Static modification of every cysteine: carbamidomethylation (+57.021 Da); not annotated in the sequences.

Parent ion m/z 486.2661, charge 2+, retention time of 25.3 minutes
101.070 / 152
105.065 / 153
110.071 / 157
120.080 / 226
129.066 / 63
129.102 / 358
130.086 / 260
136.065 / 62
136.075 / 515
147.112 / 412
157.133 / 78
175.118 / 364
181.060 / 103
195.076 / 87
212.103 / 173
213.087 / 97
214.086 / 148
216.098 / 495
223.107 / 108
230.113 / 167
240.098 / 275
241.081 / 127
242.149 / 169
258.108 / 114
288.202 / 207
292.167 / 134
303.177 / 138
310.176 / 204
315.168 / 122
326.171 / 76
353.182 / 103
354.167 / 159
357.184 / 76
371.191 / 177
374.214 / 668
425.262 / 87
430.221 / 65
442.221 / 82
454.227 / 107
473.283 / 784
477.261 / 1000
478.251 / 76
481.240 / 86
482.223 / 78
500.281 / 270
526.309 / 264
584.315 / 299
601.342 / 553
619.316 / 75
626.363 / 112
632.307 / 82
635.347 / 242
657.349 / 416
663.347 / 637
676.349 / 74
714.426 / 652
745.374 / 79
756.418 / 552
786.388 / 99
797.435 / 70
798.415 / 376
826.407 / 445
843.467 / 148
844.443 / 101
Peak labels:
- 175.118: y(1) +R
- 303.177: y(2) +Q
- 374.214: y(3) +A
- 473.283: y(4) +V
- 601.342: y(5) +Q
- 714.426: y(6) +L
- 843.467: y(7) +E
- 258.108: b(2) +QE
- 371.191: b(3) +L
- 357.184: y(3)-NH3
- 584.315: y(5)-NH3
- 240.098: b(2)-H2O
- 241.081: b(2)-NH3
- 353.182: b(3)-H2O
- 354.167: b(3)-NH3
- 481.240: b(4)-H2O
- 482.223: b(4)-NH3
- 101.070: a(1)
- 230.113: a(2)
- 477.261: precursor-H2O^2+
- 242.149: internal LQ
ID: QELQVAQR 99%
Theoretical neutral mass: 970.5196 Da
Intensity explained: 42%
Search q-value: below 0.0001
Species: Homo sapiens
Measured neutral mass: 970.518 Da
Residues whose order the peaks leave open: none
Likely interfering peptide: SQVMTHLR, charge 2, m/z 486.26; its peaks: b(2) 216.098, y(2) 288.202, b(3) 315.168, y(3) 425.262, y(4) 526.309, y(5) 657.349, y(6) 756.418

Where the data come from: Organism(s): Homo sapiens. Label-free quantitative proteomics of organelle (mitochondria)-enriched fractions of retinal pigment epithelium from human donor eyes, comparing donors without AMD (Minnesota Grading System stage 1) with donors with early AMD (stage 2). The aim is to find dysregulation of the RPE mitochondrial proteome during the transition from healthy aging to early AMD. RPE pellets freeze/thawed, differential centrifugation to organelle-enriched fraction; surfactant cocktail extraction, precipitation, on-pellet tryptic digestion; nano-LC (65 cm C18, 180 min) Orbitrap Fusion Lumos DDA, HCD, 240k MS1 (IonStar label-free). Experimental condition: material: retinal pigment epithelium, organelle-enriched fraction; clinical group: early AMD (Minnesota Grading System stage 2). Protease used: trypsin. Measurements were performed with Orbitrap Fusion Lumos as the instrument.